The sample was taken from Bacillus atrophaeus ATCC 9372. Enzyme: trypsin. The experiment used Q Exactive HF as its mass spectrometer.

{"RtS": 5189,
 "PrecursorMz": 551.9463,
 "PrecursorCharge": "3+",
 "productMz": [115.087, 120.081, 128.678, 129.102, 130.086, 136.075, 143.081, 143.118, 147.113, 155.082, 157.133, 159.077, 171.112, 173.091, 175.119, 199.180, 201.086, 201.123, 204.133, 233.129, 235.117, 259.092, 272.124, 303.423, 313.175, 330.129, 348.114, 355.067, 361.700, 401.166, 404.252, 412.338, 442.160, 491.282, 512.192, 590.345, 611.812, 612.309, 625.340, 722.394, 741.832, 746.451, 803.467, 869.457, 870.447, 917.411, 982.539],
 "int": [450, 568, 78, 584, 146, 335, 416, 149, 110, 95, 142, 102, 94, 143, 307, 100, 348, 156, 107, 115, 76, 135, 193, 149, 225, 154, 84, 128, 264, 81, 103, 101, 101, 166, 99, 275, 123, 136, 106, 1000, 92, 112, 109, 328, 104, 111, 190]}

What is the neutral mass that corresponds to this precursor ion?
It is 1652.817 Da, since (m/z − 1.00728) × 3 gives that value.

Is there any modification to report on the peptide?
No reportable modification.

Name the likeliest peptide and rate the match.
AAEAAEELFPHLAER
Estimated confidence: near certain

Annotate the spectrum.
a2 115.087
imm. F 120.081
b2 143.081
internal AE-CO 173.091
y1 175.119
internal AE 201.086
internal PH 235.117
internal EE 259.092
b3 272.124
y5²⁺ 313.175
internal AEE 330.129
y6²⁺ 361.700
internal EAAE 401.166
y10-H2O²⁺ 611.812
y10-NH3²⁺ 612.309
y5 625.340
y6 722.394
y7 869.457
y8 982.539